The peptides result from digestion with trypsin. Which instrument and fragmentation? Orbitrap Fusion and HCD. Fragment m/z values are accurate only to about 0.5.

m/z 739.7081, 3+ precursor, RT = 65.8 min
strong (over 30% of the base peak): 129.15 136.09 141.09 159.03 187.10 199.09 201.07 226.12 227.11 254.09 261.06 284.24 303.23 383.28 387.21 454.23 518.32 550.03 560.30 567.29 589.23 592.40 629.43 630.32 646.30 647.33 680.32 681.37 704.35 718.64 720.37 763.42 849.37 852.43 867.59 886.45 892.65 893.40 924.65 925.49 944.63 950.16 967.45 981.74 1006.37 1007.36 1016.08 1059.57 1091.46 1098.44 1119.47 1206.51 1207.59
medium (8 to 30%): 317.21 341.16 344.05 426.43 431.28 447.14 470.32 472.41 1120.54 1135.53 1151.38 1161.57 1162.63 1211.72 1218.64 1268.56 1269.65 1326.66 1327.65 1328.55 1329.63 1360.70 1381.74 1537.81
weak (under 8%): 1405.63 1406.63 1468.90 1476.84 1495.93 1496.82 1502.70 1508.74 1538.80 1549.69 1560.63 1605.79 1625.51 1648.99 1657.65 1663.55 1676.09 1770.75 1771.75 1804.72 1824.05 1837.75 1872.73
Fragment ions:
383.28 y3
454.23 y4
567.29 y5
680.32 y6
341.16 y6 2+
852.43 y8
967.45 y9
1098.44 y10
550.03 y10 2+
1211.72 y11
1268.56 y12
1381.74 y13
1496.82 y14
1016.08 y19 2+
1059.57 y20 2+
187.10 b2
1006.37 b10
1119.47 b11
560.30 b11 2+
1537.81 b15
1405.63 b14-NH3
159.03 a2
284.24 y2 or y5 2+
1007.36 b10 iso1
1120.54 b11 iso1
1269.65 y12 iso1
1538.80 b15 iso1
Candidates:
- VSGMSMKDIGIMDGDLLAVHK (99%)
Mods: none
Matched intensity: 35%
Neutral mass: 2216.102 Da
Order not shown by the fragments: G3-K7, G14-D15, V19-K21